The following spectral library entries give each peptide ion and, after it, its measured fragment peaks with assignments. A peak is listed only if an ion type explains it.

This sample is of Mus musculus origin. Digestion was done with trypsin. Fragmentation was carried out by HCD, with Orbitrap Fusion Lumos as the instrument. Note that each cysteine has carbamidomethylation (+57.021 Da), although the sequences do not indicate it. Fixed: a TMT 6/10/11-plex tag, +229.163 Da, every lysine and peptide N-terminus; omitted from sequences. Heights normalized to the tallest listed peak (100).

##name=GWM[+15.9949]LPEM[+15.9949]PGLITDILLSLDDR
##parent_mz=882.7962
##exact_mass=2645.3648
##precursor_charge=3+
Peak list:
155.08[22.2] [int(PG)]
158.09[2.9] [y1-NH3]
175.12[32.3] [y1]
199.11[6.2] [int(PE-CO)]
199.18[4.0] [int(LI-CO)]
201.12[3.8] [int(LS)]
227.10[21.3] [int(PE)]
227.18[4.1] [int(LI)]
229.12[2.6] [int(DI)]
230.17[4.2] [cleaved tag]
245.10[6.6] [int(M[+15.9949]P)]
268.17[23.5] [int(PGL)]
273.12[4.8] [y2-NH3]
287.19[4.8] [b1]
290.15[44.7] [y2]
302.12[3.8] [int(M[+15.9949]PG)]
312.16[2.8] [int(ITD-H2O)]
330.17[12.1] [int(ITD)]
342.20[3.1] [int(DIL)]
356.13[7.2] [int(PEM[+15.9949]-H2O)]
374.14[34.2] [int(PEM[+15.9949])]
381.25[5.5] [int(PGLI)]
388.15[3.5] [y3-NH3]
405.17[4.5] [y3]
443.25[6.4] [int(LITD)]
445.28[9.1] [a2]
473.27[15.8] [b2]
518.26[6.6] [y4]
528.21[3.9] [int(PEM[+15.9949]PG)]
556.31[18.2] [b3-CH4SO]
588.26[2.2] [y5-NH3]
597.32[9.0] [int(PGLITD)]
605.29[22.7] [y5]
620.31[54.9] [b3]
669.39[25.7] [b4-CH4SO]
701.35[2.5] [y6-NH3]
705.40[21.8] [a4]
718.37[21.8] [y6]
733.39[100.0] [b4]
831.46[24.4] [y7]
895.49[20.9] [b6-CH4SO]
931.49[6.4] [a6]
944.54[30.5] [y8]
959.49[42.0] [b6]
1042.52[28.0] [b7-CH4SO]
1059.57[17.5] [y9]
1088.51[3.4] [b7-H2O]
1106.52[37.8] [b7]
1142.61[3.1] [y10-H2O]
1160.61[50.1] [y10]
1196.59[4.5] [b9-CH4SO]
1260.59[3.9] [b9]
1273.70[28.6] [y11]
1309.68[2.9] [b10-CH4SO]
1373.68[3.9] [b10]
1374.68[4.0] [b10 13C]
1386.78[6.9] [y12]
1443.80[4.5] [y13]
1444.81[4.9] [y13 13C]
1540.86[22.5] [y14]
1541.86[28.0] [y14 13C]
Confidence: confident, 99%

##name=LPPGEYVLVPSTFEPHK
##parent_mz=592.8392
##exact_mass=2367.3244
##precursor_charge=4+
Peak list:
120.08[10.7] [immonium F]
136.08[48.9] [immonium Y]
157.10[3.9] [int(PS-CO)]
167.08[3.7] [int(PS-H2O)]
185.09[4.2] [int(PS)]
185.16[6.4] [int(VL-CO)]
187.07[3.1] [int(GE)]
213.16[3.3] [int(VL)]
221.13[4.7] [int(TF-CO)]
230.17[17.8] [cleaved tag]
235.12[3.5] [int(PH)]
235.14[4.2] [int(YV-CO)]
249.12[4.2] [int(TF)]
257.17[9.4] [y2++]
263.14[2.1] [int(YV)]
268.13[13.4] [int(PST-H2O)]
277.12[3.7] [int(FE)]
284.12[3.8] [int(PGE)]
286.14[8.5] [int(PST)]
305.70[21.9] [y3++]
315.26[4.4] [a1]
343.25[24.2] [b1]
361.21[5.8] [y4-H2O++]
376.28[51.6] [y1]
378.17[2.1] [int(TFE)]
381.18[13.8] [int(PPGE)]
391.22[3.0] [y8+++]
433.21[3.9] [int(PSTF)]
440.31[4.2] [b2]
443.75[6.2] [y5++]
447.19[2.1] [int(PGEY)]
485.27[3.4] [y6-H2O++]
494.28[4.6] [y6++]
513.33[20.9] [y2]
528.79[2.4] [y7-H2O++]
537.79[8.8] [y7++]
544.24[14.2] [int(PPGEY)]
562.25[9.7] [int(PSTFE)]
577.31[3.9] [y8-H2O++]
586.32[40.6] [y8++]
610.39[99.7] [y3]
635.85[5.7] [y9++]
643.31[6.0] [int(PPGEYV)]
695.43[7.0] [a5]
721.42[7.2] [y4-H2O]
723.42[100.0] [b5]
739.43[10.4] [y4]
858.49[11.2] [a6]
886.49[84.6] [b6]
957.56[5.4] [a7]
969.53[3.6] [y6-H2O]
985.56[28.0] [b7]
987.55[3.1] [y6]
1074.58[6.7] [y7]
1098.64[7.9] [b8]
1171.63[8.6] [y8]
Confidence: confident, 99%

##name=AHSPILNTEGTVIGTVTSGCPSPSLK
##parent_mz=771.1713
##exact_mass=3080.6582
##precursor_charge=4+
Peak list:
133.04[8.0] [immonium C(cam)]
157.10[10.7] [int(SP-CO)]
159.08[2.8] [int(GT)]
167.08[3.4] [int(SP-H2O)]
171.08[3.0] [int(TS-H2O)]
173.13[4.5] [int(TV-CO)]
185.09[9.7] [int(SP)]
189.09[3.7] [int(TS)]
201.12[4.9] [int(TV)]
216.10[4.0] [int(NT)]
230.17[17.8] [cleaved tag]
254.15[5.9] [b3-H2O++]
263.15[2.8] [b3++]
301.21[4.3] [b1]
311.68[3.0] [b4++]
337.23[26.1] [y4++]
345.12[3.3] [int(CPS)]
359.19[3.1] [int(GTVT)]
368.22[21.5] [b5++]
376.28[36.3] [y1]
380.74[2.7] [y5++]
424.76[9.6] [b6++]
429.27[4.9] [y6++]
438.27[14.3] [b2]
481.78[19.1] [b7++]
489.36[21.2] [y2]
497.30[2.8] [a3]
507.29[4.8] [b3-H2O]
523.30[19.2] [b8-H2O++]
525.30[27.5] [b3]
532.31[15.7] [b8++]
576.39[27.9] [y3]
587.82[10.5] [b9-H2O++]
596.83[18.9] [b9++]
616.34[4.4] [b10-H2O++]
616.83[5.7] [b10-NH3++]
625.34[15.2] [b10++]
655.43[2.6] [y4-H2O]
666.86[100.0] [b11-H2O++]
673.44[99.0] [y4]
675.86[29.3] [b11++]
707.44[8.0] [a5]
716.39[31.7] [b12-H2O++]
725.40[12.3] [b12++]
735.43[29.7] [b5]
760.48[20.5] [y5]
781.94[5.7] [b13++]
810.45[3.7] [b14++]
820.52[4.9] [a6]
839.52[6.2] [y6-H2O]
848.52[36.5] [b6]
851.97[4.4] [b15-H2O++]
857.53[95.8] [y6]
962.56[20.7] [b7]
1017.56[7.0] [y7]
1045.60[3.7] [b8-H2O]
1063.61[4.1] [b8]
1074.58[11.3] [y8]
1161.61[9.1] [y9]
1192.65[7.0] [b9]
1249.67[2.8] [b10]
1262.66[9.2] [y10]
1332.71[8.1] [b11-H2O]
1350.72[5.7] [b11]
1431.78[2.7] [b12-H2O]
1449.79[6.2] [b12]
1562.87[4.3] [b13]
Confidence: confident, 99%